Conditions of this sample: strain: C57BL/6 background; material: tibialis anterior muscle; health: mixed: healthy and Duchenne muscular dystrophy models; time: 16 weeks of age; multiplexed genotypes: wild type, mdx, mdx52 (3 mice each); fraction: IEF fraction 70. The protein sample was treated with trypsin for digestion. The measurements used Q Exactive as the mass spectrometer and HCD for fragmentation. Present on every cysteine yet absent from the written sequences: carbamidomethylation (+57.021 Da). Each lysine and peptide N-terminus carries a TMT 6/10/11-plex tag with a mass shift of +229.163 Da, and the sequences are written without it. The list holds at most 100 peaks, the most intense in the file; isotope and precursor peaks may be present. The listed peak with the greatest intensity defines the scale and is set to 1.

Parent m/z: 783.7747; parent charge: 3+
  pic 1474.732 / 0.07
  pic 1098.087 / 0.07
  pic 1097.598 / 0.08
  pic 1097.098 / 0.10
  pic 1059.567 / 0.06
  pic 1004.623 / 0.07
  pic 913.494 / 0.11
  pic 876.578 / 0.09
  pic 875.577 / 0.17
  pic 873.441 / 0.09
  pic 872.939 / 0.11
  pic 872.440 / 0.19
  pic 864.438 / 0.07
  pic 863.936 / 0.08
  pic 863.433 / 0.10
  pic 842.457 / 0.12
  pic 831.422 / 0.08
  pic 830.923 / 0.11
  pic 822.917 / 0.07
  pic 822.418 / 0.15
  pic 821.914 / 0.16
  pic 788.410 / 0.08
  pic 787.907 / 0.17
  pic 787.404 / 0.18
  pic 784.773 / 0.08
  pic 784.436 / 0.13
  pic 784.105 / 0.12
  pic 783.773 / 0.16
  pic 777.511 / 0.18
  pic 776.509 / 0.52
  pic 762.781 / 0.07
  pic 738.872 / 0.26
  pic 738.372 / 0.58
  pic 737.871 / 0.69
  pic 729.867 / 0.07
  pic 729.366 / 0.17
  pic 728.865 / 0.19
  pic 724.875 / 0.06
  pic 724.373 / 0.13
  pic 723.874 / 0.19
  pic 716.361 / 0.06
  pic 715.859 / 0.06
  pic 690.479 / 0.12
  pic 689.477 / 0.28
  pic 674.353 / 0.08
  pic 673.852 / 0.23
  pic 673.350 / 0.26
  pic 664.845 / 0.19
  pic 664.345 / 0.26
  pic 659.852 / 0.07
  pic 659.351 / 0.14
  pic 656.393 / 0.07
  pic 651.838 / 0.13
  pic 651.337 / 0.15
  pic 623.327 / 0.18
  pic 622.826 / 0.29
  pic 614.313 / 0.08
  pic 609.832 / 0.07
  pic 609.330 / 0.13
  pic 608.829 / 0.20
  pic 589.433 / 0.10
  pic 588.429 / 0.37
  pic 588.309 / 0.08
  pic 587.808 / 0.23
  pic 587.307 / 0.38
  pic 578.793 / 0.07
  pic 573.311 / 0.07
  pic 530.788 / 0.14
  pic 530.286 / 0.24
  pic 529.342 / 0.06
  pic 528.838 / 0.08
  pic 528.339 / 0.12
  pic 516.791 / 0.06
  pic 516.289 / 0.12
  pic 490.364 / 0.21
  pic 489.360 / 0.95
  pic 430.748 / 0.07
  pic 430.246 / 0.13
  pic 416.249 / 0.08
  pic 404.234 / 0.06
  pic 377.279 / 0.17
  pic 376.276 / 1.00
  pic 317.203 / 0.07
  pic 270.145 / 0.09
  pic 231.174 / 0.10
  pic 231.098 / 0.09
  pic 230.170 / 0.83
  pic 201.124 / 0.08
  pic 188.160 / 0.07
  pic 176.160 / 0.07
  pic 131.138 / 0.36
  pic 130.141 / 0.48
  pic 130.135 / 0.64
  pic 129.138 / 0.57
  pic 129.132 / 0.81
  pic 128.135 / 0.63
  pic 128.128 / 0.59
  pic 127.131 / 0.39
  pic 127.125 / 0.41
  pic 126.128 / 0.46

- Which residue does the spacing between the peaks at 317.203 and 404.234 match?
  A gap of 87.031 fits serine (S), residue mass 87.032.

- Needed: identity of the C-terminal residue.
  K (lysine).

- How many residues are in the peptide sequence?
  Length: 18 residues.

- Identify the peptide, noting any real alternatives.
  SSLRGEAENATEVSTVLK, 0.99

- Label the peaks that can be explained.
  * 376.28 = y(1)
* 489.36 = y(2)
* 588.43 = y(3)
* 689.48 = y(4)
* 776.51 = y(5)
* 875.58 = y(6)
* 1004.62 = y(7)
* 317.20 = b(1)
* 404.23 = b(2)
* 430.25 = b(6)²⁺
* 1059.57 = b(8)
* 530.29 = b(8)²⁺
* 587.31 = b(9)²⁺
* 622.83 = b(10)²⁺
* 673.35 = b(11)²⁺
* 1474.73 = b(12)
* 737.87 = b(12)²⁺
* 787.40 = b(13)²⁺
* 830.92 = b(14)²⁺
* 656.39 = b(4)-NH3
* 842.46 = b(6)-NH3
* 913.49 = b(7)-NH3
* 578.79 = b(9)-NH3²⁺
* 614.31 = b(10)-NH3²⁺
* 664.35 = b(11)-H2O²⁺
* 728.87 = b(12)-H2O²⁺
* 821.91 = b(14)-H2O²⁺
* 872.44 = b(15)-H2O²⁺
* 783.77 = parent³⁺
* 201.12 = internal SL
* 231.10 = internal TE
* 230.17 = tag ion
* 126.13 = reporter
* 127.13 = reporter
* 127.13 = reporter
* 128.13 = reporter
* 128.14 = reporter
* 129.13 = reporter
* 129.14 = reporter
* 130.14 = reporter
* 130.14 = reporter
* 131.14 = reporter
* 231.17 = tag ion+i
* 377.28 = y(1)+i
* 430.75 = b(6)²⁺+i
* 490.36 = y(2)+i
* 530.79 = b(8)²⁺+i
* 587.81 = b(9)²⁺+i
* 588.31 = b(9)²⁺+2i
* 589.43 = y(3)+i
* 623.33 = b(10)²⁺+i
* 664.85 = b(11)-H2O²⁺+i
* 673.85 = b(11)²⁺+i
* 674.35 = b(11)²⁺+2i
* 690.48 = y(4)+i
* 729.37 = b(12)-H2O²⁺+i
* 729.87 = b(12)-H2O²⁺+2i
* 738.37 = b(12)²⁺+i
* 738.87 = b(12)²⁺+2i
* 777.51 = y(5)+i
* 784.11 = parent³⁺+i
* 784.44 = parent³⁺+2i
* 784.77 = parent³⁺+3i
* 787.91 = b(13)²⁺+i
* 788.41 = b(13)²⁺+2i
* 822.42 = b(14)-H2O²⁺+i
* 822.92 = b(14)-H2O²⁺+2i
* 831.42 = b(14)²⁺+i
* 872.94 = b(15)-H2O²⁺+i
* 873.44 = b(15)-H2O²⁺+2i
* 876.58 = y(6)+i

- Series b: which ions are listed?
  b1, b2, b6, b8, b9, b10, b11, b12, b13 and b14.

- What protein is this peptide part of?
  Serine/threonine-protein kinase N1 (Pkn1, P70268), residues 382 to 399.

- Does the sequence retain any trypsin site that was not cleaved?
  Yes, 1; the enzyme did not cut after R4.

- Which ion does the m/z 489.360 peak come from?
  m/z 489.360, ion y(2), the last 2 residues (LK), charge 1+.